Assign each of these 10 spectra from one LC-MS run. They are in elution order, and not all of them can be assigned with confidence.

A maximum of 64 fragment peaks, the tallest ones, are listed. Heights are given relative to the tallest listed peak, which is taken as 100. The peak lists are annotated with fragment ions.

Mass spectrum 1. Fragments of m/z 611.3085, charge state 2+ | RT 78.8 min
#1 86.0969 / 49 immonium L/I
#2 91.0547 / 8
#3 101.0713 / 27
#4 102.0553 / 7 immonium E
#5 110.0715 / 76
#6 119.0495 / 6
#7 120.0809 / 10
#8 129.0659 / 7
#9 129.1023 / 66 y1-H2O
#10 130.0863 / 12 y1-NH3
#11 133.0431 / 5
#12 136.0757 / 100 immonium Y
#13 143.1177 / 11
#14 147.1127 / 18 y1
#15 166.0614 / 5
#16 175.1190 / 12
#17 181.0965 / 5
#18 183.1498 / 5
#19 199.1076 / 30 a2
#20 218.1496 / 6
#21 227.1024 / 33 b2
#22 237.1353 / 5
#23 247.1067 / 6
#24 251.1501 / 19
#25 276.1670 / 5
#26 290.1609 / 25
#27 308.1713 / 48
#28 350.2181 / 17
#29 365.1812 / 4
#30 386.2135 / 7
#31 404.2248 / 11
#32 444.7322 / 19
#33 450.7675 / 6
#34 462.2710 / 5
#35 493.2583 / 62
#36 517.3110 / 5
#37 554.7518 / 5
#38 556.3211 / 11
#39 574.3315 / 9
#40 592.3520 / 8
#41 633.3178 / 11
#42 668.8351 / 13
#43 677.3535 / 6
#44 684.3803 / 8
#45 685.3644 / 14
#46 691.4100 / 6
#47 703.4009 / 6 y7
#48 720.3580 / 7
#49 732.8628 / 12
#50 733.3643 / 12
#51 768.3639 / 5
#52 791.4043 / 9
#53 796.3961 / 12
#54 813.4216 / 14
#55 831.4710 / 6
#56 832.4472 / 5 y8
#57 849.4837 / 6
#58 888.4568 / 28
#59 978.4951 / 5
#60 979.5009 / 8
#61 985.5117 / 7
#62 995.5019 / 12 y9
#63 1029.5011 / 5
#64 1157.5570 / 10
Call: PEYETAAEALK (50%)
Observed mass: 1220.602 Da

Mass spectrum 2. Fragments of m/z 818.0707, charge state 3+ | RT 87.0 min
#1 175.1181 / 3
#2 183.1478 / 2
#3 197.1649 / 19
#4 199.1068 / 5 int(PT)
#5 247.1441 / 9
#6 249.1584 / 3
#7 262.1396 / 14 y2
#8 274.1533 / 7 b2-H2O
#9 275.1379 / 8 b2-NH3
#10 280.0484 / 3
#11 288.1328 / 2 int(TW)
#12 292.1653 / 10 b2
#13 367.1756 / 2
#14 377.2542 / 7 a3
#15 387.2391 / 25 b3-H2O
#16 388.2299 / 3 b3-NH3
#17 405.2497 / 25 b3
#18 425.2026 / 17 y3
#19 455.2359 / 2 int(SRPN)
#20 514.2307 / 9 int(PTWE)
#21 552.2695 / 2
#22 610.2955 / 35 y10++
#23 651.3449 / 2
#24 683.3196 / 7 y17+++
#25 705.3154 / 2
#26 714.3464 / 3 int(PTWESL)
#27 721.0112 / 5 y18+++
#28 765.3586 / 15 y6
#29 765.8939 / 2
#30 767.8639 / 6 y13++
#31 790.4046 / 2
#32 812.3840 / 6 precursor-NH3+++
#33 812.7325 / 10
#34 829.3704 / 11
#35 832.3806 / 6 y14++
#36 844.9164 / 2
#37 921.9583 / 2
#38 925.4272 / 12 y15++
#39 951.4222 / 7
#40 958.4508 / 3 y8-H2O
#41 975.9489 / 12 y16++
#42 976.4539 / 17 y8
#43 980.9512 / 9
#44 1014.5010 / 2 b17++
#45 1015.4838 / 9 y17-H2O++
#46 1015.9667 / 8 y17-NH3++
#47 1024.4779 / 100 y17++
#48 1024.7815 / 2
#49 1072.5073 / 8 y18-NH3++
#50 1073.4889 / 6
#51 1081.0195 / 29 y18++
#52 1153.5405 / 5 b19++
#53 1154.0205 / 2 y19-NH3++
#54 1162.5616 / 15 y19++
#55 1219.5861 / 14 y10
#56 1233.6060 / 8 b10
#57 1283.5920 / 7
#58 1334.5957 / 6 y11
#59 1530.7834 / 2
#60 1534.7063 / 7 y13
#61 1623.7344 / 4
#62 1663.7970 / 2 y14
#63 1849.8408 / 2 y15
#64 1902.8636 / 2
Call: KYLPTWESLDSRPNPGWYDK (99%)
Intensity explained: 80% | Backbone bonds with an ion: 14 of 19 | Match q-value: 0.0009 | Observed mass: 2451.190 Da

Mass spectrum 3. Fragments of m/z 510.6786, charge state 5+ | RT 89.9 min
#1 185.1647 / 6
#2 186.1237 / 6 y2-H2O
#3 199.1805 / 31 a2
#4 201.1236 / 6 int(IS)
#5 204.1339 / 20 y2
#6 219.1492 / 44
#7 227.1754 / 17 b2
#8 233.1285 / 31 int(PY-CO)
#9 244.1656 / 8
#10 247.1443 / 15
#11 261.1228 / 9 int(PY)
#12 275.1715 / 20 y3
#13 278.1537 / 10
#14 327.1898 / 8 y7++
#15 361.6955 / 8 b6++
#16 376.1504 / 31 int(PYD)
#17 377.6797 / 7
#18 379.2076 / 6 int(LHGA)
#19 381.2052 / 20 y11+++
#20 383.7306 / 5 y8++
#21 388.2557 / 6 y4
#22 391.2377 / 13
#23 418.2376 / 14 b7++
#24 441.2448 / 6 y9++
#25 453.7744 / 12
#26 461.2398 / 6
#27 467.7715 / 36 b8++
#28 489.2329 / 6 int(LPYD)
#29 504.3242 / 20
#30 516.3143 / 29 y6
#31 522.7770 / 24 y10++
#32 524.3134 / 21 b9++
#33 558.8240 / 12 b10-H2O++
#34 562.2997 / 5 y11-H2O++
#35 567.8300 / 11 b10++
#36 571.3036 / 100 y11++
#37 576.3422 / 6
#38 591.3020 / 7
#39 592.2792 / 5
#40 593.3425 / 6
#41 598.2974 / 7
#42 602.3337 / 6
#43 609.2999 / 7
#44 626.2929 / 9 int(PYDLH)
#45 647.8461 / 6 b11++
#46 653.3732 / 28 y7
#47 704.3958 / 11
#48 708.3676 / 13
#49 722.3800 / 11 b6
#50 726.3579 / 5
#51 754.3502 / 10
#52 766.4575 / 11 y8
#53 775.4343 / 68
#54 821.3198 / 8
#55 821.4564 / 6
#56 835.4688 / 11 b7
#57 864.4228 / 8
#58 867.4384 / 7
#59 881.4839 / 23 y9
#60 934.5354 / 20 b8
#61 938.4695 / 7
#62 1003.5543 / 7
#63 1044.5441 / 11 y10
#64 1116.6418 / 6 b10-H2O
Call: LIKDHDIVISC[Carbamidomethyl]LPYDLHGAIAGK with an M+1 precursor (99%)
Intensity explained: 65% | Backbone bonds with an ion: 16 of 22 | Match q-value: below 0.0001 | Observed mass: 2548.357 Da (M+1 peak)

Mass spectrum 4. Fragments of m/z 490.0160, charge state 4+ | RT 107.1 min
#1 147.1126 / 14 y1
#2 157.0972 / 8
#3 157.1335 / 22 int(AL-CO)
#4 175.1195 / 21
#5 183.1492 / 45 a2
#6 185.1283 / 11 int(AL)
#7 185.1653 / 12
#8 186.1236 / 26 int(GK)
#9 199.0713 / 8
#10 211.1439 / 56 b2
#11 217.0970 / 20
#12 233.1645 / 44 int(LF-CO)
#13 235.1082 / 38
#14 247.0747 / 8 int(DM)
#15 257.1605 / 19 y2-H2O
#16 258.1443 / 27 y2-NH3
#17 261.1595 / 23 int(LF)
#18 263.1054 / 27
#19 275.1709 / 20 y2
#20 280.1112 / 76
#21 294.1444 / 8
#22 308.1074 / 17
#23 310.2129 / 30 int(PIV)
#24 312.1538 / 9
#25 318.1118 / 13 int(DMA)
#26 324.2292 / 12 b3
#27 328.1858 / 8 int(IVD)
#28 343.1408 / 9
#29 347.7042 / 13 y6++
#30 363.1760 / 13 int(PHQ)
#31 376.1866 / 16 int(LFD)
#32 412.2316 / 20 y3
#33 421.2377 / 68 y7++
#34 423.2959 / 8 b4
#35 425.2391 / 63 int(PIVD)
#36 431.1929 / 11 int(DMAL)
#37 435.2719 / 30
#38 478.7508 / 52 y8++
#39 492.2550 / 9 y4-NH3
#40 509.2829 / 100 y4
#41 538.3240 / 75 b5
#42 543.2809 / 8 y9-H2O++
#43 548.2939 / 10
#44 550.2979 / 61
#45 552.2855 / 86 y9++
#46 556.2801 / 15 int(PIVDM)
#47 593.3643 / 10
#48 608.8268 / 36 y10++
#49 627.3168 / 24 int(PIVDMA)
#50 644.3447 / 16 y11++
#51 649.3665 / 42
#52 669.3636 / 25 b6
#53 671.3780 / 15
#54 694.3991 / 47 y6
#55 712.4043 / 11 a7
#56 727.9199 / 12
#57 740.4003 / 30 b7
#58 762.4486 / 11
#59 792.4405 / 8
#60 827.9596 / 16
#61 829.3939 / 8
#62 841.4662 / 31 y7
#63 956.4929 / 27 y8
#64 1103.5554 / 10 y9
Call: LPIVDMALFDFGKPHQK with an M+1 precursor (99%)
Intensity explained: 71% | Backbone bonds with an ion: 14 of 16 | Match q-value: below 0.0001 | Observed mass: 1956.035 Da (M+1 peak)

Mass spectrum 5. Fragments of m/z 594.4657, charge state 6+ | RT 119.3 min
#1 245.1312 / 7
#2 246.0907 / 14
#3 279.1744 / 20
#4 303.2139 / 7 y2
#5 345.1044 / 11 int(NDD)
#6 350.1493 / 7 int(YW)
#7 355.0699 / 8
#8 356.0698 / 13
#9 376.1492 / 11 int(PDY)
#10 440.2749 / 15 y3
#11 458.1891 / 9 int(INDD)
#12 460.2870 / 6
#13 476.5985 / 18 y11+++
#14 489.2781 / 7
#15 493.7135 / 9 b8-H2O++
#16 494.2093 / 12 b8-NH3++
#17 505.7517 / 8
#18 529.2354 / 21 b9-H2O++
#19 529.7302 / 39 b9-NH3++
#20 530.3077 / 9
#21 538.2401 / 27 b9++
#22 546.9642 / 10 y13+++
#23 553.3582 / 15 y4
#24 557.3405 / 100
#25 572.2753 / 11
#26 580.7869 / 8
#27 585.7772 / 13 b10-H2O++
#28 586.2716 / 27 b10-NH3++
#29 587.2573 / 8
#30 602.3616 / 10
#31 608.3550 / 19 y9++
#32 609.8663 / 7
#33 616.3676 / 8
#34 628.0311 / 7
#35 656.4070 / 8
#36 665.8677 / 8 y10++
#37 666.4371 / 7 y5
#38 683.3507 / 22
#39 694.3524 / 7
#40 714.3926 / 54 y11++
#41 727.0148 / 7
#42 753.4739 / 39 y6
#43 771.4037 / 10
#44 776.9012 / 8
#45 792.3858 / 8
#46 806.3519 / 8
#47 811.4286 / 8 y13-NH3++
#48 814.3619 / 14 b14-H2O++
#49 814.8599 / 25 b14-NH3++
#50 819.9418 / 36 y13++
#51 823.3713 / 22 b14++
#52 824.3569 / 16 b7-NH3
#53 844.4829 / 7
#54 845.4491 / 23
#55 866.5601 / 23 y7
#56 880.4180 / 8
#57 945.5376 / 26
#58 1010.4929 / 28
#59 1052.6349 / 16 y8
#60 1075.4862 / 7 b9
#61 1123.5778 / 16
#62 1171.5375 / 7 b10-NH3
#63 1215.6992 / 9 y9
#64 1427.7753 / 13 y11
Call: QSFFHGHYALINDDLYPNPDYWLSLLHKR with an M+2 precursor (95%)
Intensity explained: 57% | Backbone bonds with an ion: 13 of 28 | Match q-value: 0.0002 | Observed mass: 3560.751 Da (M+2 peak)

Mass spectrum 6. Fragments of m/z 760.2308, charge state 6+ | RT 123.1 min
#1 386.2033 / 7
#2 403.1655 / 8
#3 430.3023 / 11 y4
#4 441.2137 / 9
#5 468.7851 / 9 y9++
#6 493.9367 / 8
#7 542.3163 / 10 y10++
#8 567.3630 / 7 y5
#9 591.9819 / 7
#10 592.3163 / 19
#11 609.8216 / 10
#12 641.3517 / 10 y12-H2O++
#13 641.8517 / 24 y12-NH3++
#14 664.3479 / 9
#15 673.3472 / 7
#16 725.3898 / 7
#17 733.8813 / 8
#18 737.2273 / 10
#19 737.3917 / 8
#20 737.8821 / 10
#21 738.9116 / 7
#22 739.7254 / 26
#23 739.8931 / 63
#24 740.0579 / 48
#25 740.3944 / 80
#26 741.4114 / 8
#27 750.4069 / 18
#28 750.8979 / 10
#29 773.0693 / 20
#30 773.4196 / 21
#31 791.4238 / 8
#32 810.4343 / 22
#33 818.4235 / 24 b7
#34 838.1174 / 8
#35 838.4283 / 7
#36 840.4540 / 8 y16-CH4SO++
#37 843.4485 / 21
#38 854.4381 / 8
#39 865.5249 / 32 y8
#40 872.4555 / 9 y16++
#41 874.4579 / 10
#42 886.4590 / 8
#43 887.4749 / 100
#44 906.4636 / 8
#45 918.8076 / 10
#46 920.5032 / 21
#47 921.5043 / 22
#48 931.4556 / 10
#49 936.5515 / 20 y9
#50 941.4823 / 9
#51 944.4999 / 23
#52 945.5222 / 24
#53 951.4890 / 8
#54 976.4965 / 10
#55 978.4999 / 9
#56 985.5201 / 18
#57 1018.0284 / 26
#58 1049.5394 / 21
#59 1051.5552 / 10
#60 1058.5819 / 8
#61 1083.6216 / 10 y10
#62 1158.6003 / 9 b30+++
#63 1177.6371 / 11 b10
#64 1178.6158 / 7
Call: [Acetyl]-QAGSIRYIFVNWKMVEVLAEEAHVVTPM[Oxidation]SEFAGQIHAIVK (25%); alternatively [Acetyl]-QAGSIRYIFVNWKM[Oxidation]VEVLAEEAHVVTPMSEFAGQIHAIVK (10%)
Observed mass: 4555.341 Da

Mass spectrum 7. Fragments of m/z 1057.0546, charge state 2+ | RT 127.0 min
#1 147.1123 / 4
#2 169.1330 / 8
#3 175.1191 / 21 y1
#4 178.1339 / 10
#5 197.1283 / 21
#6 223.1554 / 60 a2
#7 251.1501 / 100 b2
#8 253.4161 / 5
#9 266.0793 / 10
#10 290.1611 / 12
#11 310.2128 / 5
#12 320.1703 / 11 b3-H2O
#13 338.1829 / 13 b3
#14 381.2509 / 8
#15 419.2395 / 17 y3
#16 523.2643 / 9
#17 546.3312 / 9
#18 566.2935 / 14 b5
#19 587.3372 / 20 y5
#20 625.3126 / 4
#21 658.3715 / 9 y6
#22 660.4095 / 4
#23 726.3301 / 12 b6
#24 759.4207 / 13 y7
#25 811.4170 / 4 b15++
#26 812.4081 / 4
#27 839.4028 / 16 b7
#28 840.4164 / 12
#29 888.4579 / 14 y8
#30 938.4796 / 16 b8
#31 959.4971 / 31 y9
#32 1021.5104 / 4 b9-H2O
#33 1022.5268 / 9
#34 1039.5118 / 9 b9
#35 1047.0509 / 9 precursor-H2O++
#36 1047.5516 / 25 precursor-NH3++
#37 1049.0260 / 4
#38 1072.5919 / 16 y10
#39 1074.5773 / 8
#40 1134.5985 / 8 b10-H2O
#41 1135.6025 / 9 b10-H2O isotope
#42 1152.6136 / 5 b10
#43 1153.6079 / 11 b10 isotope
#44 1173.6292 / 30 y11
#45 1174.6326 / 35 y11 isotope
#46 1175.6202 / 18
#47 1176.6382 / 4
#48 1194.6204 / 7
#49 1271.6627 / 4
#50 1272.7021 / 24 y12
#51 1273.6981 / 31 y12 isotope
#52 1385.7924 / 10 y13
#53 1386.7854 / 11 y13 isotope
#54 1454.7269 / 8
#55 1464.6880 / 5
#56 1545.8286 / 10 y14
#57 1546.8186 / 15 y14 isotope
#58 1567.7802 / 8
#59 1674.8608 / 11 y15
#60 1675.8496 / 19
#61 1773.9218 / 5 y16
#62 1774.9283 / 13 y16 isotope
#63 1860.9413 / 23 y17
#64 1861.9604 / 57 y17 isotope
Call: HLSVEC[Carbamidomethyl]IVTLAETAPAMIR with an M+2 precursor (99%)
Intensity explained: 77% | Backbone bonds with an ion: 16 of 18 | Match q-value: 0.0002 | Observed mass: 2112.095 Da (M+2 peak)

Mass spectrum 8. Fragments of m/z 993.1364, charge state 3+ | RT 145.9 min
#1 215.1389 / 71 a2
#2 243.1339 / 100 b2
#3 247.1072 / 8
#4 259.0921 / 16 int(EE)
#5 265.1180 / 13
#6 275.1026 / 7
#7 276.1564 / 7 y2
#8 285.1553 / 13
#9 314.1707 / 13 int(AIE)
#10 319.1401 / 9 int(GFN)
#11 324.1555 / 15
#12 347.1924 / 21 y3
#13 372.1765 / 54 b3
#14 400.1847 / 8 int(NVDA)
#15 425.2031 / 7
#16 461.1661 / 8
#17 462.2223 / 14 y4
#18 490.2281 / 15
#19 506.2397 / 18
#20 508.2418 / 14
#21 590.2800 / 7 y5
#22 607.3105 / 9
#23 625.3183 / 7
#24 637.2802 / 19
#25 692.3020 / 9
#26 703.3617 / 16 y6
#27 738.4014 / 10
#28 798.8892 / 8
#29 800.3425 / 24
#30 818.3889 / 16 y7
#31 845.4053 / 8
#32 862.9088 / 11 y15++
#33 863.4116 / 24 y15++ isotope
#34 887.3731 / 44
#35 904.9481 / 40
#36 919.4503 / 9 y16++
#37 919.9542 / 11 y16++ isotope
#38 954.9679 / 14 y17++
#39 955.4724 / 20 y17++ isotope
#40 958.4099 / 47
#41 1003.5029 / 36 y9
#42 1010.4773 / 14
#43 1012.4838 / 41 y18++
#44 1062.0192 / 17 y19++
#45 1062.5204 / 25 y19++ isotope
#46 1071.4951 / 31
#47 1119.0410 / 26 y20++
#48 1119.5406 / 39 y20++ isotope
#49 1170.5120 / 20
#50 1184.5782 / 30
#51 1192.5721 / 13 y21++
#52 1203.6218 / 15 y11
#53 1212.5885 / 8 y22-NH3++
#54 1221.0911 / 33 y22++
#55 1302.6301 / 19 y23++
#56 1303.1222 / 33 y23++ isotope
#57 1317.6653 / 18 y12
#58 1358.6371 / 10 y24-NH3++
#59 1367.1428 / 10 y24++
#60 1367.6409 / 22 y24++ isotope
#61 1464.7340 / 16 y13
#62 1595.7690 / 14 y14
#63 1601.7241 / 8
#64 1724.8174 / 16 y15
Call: IEEYGFNVDAIEMFNSIGKDLQDAEK with an M+2 precursor (99%)
Intensity explained: 66% | Backbone bonds with an ion: 21 of 25 | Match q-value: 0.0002 | Observed mass: 2976.387 Da (M+2 peak)

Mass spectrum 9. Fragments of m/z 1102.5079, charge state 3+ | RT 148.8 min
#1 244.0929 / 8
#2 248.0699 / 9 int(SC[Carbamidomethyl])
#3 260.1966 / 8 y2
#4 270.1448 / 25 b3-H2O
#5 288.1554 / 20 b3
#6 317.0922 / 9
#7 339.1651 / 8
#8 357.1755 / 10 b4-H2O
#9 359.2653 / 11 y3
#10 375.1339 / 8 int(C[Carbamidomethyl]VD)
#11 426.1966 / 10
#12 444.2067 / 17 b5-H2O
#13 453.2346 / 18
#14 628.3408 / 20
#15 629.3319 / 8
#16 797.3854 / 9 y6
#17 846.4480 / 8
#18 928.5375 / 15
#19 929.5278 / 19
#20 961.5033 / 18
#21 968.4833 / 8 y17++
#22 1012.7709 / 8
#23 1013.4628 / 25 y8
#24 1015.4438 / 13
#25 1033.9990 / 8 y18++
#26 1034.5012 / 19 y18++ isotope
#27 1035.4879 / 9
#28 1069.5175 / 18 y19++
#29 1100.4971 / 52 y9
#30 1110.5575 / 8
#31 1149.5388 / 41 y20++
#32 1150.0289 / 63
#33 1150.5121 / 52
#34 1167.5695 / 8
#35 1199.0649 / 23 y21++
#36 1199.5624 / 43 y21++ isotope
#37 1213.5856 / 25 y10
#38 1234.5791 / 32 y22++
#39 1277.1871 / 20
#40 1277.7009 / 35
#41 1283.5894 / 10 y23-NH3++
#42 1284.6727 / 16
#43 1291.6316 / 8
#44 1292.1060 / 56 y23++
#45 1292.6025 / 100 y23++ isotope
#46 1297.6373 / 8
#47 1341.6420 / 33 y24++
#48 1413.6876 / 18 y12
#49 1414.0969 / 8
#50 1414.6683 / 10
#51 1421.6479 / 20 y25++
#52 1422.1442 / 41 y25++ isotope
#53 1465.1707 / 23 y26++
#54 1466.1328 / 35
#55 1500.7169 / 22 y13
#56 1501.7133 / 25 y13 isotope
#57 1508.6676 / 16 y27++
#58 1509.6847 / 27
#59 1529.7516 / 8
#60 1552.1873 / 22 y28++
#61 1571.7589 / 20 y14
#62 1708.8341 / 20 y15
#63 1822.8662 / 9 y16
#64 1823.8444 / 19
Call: SLSSSC[Carbamidomethyl]VDAVC[Carbamidomethyl]AMLNHASSLLSSEYC[Carbamidomethyl]DVLK with an M+2 precursor (99%)
Intensity explained: 63% | Backbone bonds with an ion: 23 of 29 | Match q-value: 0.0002 | Observed mass: 3304.502 Da (M+2 peak)

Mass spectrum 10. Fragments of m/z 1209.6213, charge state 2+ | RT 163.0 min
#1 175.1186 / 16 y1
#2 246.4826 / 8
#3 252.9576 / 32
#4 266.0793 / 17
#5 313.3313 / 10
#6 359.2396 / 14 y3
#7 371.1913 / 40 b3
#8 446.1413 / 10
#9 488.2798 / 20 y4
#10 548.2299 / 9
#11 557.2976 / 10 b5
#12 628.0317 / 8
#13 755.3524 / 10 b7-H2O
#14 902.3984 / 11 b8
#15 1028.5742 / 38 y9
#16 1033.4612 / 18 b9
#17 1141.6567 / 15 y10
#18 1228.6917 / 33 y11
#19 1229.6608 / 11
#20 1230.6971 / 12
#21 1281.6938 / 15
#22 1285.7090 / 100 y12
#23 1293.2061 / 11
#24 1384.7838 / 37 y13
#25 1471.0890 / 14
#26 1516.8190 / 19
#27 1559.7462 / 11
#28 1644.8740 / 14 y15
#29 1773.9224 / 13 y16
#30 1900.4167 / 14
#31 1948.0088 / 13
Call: LEQVSSEEMVGSLAENLLEALR with an M+1 precursor (99%)
Intensity explained: 65% | Backbone bonds with an ion: 13 of 21 | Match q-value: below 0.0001 | Observed mass: 2417.228 Da (M+1 peak)

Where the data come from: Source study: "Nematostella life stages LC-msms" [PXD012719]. Species sampled: Nematostella vectensis. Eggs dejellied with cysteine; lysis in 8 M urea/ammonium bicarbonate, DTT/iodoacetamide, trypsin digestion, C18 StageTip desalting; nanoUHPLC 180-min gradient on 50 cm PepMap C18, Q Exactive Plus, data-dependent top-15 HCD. Peptides were generated by digestion with trypsin. MS/MS fragmentation: HCD.